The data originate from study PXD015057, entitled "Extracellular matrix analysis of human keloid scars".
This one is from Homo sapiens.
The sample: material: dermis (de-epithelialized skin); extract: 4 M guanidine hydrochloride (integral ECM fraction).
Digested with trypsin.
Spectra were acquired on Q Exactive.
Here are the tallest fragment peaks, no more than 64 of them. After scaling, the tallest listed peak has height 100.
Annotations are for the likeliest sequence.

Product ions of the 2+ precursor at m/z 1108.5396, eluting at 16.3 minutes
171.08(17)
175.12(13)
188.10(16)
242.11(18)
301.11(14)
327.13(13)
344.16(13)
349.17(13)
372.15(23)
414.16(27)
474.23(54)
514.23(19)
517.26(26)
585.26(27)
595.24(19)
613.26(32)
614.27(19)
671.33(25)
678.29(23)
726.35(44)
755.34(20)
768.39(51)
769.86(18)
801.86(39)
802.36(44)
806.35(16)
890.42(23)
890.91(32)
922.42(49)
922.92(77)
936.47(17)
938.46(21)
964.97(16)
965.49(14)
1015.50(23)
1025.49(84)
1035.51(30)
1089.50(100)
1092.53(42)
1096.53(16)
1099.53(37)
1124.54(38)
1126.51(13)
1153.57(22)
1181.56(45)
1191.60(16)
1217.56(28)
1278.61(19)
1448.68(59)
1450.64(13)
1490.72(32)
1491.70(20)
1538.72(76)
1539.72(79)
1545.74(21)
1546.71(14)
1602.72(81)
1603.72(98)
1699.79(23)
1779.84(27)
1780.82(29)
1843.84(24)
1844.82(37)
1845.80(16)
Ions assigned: 242.11: internal GP[+15.9949]A; 327.13: b4-H2O; 517.26: y5; 671.33: y7; 726.35: b8; 768.39: y8; 936.47: y20(2+); 938.46: y10; 964.97: y21(2+); 1015.50: y22(2+); 1035.51: y11; 1092.53: y12; 1096.53: a12; 1099.53: precursor-H2O(2+); 1124.54: b12; 1153.57: a13; 1181.56: b13; 1191.60: y13; 1278.61: b14; 1448.68: b16; 1490.72: y16; 1545.74: b17; 1699.79: b19
Rank 1: GETGPAGRP[+15.9949]GEVGPP[+15.9949]GPPGP[+15.9949]AGEK
Reliability: 35%
Could also be: none
Measured neutral mass: 2215.065 Da